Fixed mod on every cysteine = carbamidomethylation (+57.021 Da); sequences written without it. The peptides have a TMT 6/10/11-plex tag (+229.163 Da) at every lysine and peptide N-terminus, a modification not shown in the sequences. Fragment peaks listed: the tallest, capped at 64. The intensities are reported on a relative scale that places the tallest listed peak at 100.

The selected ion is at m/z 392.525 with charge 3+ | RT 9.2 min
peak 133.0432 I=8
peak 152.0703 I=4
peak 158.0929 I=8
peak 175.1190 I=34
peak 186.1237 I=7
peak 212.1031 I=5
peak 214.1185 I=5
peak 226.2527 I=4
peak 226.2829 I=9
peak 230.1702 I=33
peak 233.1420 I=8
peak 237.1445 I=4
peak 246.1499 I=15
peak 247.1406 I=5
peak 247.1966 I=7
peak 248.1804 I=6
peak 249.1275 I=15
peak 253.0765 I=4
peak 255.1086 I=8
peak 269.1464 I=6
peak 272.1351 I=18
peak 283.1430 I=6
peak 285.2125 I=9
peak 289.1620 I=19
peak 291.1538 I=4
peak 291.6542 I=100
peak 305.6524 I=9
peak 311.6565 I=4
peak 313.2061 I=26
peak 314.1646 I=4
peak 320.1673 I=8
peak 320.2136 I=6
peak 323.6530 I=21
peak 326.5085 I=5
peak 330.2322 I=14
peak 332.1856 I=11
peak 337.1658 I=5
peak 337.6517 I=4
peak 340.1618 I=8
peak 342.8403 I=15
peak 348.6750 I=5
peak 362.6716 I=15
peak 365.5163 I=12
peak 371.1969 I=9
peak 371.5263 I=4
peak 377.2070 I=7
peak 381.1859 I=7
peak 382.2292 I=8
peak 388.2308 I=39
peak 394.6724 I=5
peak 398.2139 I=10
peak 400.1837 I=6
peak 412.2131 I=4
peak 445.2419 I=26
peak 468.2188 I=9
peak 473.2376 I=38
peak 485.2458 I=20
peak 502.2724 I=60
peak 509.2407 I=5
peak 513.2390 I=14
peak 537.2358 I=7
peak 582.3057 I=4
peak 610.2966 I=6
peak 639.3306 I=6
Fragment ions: 175.1190 [y1 +R], 289.1620 [y2 +N], 388.2308 [y3 +V], 502.2724 [y4 +N], 639.3306 [y5 +H], 320.1673 [y5++], 400.1837 [y6++ +C], 377.2070 [b1 +M[Oxidation]], 537.2358 [b2 +C], 337.6517 [b3++ +H], 394.6724 [b4++ +N], 158.0929 [y1-NH3], 272.1351 [y2-NH3], 485.2458 [y4-NH3], 311.6565 [y5-NH3++], 473.2376 [b2-CH4SO], 610.2966 [b3-CH4SO], 509.2407 [a2], 133.0432 [immonium C(cam)], 230.1702 [tag ion]
Ranking: {"M[Oxidation]CHNVNR": "99%"}
Elemental formula: C43[13C]4H79N16[15N]O14S2 | Calculated monoisotopic mass: 1174.5538 Da | Intensity explained: 41% | Backbone bonds with an ion: 6 of 6 | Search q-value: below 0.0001 | Protein match: GMP synthase [glutamine-hydrolyzing] (GMPS, P49915) | Protein positions: 553-559 | Observed mass: 1174.553 Da | Order taken from the database: none

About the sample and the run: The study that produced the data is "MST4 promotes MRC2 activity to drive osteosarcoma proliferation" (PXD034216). Organism(s): Homo sapiens. Recorded for this sample: strain: SaOS-2; material: osteosarcoma cells; tmt mix: MST4 overexpression and empty vector control, three replicates each. Peptides were produced with trypsin as the protease. These are HCD spectra acquired on Orbitrap Fusion.